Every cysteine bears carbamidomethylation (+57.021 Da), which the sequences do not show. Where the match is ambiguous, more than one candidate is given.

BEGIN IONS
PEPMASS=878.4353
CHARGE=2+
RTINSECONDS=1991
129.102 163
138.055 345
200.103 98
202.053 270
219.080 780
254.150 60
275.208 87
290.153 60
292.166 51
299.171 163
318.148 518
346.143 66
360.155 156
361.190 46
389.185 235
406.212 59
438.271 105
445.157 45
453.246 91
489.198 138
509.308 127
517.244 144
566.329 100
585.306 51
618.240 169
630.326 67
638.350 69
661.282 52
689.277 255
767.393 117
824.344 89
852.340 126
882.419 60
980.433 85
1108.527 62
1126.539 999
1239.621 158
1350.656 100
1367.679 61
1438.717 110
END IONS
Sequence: AM[Oxidation]VAQIPFDEEAYKK - 99%
Modifications: oxidation on M2 | Calculated monoisotopic mass: 1754.8549 Da | Share of listed intensity explained: 83% | Cleavages seen: 11 of 14 | Observed mass: 1754.856 Da | Residues the ladder does not order: A1-M2, P7-F8
Fragment matches: 129.102 y1-H2O, 200.103 int AQ, 219.080 b2, 254.150 b3-CH4SO, 275.208 y2, 290.153 a3, 292.166 int YK, 299.171 int VAQ, 318.148 b3, 360.155 int PFD, 361.190 a4, 389.185 b4, 438.271 y3, 445.157 int DEEA, 453.246 b5-CH4SO, 489.198 int PFDE, 509.308 y4, 517.244 b5, 566.329 b6-CH4SO, 618.240 int PFDEE, 630.326 b6, 638.350 y5, 689.277 int PFDEEA, 767.393 y6, 882.419 y7, 1108.527 y9-H2O, 1126.539 y9, 1239.621 y10, 1350.656 y11-NH3, 1367.679 y11, 1438.717 y12

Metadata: The sample was taken from Prevotella intermedia ATCC 25611 = DSM 20706. The sample: strain: ATCC 25611; medium: brain-heart infusion and tryptic soy broth with hemin, vitamin K and cysteine; time: 24 h growth. The proteins had been digested by trypsin. Instrument = Orbitrap Fusion Lumos.